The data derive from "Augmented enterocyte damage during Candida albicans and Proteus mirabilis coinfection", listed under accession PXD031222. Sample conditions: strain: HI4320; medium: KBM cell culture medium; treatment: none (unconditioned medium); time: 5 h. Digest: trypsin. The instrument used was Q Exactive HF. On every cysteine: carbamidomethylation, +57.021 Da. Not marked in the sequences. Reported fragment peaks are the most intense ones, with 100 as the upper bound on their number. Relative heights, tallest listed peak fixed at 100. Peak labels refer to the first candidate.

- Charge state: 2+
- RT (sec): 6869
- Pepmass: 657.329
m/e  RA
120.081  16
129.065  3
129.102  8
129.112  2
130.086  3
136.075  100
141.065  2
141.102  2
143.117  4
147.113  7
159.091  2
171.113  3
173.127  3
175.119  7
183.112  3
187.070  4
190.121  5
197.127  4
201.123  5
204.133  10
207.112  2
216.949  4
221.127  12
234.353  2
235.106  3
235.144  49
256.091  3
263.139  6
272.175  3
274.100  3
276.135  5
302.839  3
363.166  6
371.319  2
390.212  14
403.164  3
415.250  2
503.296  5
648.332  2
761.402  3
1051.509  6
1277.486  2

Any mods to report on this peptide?
None to report.

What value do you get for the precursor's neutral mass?
1312.643 Da, i.e. (m/z − 1.00728) × 2.

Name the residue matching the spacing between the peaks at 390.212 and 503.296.
A difference of 113.084 is observed; it matches leucine or isoleucine (L/I), residue mass 113.084.

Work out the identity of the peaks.
147.113 = y1, 204.133 = y2, 390.212 = y3, 503.296 = y4, 1051.509 = y9, 263.139 = b2, 129.102 = y1-18, 130.086 = y1-17, 761.402 = y6-17, 235.144 = a2, 187.070 = internal GE, 207.112 = internal SF-28, 235.106 = internal SF, 276.135 = internal FQ, 363.166 = internal SFQ, 120.081 = immonium F, 136.075 = immonium Y, 159.091 = immonium W

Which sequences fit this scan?
* YVGESFQLWGK, 0.99

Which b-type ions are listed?
b2.

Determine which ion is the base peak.
Peak at m/z 136.075, assigned immonium Y: the immonium ion of tyrosine.